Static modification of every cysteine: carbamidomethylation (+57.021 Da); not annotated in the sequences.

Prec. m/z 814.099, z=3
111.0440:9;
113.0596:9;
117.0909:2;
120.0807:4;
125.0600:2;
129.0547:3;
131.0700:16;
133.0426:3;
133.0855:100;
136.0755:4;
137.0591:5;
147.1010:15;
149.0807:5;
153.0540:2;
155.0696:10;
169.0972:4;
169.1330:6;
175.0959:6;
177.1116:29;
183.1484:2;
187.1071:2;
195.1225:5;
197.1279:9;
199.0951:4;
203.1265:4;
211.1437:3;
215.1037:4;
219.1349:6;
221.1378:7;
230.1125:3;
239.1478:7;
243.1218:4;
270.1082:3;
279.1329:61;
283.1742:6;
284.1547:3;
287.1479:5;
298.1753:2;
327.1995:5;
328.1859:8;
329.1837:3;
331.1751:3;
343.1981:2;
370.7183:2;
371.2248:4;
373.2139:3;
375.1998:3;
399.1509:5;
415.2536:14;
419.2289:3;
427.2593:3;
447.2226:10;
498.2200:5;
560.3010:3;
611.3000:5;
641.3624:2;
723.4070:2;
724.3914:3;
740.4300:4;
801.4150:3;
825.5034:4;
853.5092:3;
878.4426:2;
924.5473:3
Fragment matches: 133.0426 -> immonium C(cam); 136.0755 -> immonium Y; 279.1329 -> y2; 329.1837 -> b3; 447.2226 -> y4; 560.3010 -> y5; 641.3624 -> b6; 723.4070 -> b7-NH3; 740.4300 -> b7; 853.5092 -> b8; 924.5473 -> b9
Rank 1: QSLLQAVLAVCSPGDEVIIPAPY - good, 90%
Modified residues: only the fixed ones
Theoretical neutral mass: 2439.2719 Da
Matched intensity: 20%
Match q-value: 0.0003
Precursor neutral mass: 2439.275 Da
Specificity: one end was not made by the enzyme

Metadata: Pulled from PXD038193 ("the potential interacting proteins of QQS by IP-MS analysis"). Sample from Arabidopsis thaliana. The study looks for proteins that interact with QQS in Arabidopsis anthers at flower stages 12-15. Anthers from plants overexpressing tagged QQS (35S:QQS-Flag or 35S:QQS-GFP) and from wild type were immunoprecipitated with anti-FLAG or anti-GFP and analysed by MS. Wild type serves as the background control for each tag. The sample: material: anthers; time: flower stage 12-15; genotype: wild type; extract: anti-FLAG immunoprecipitation. Digestion: trypsin. Instrument: LTQ; fragmentation: HCD.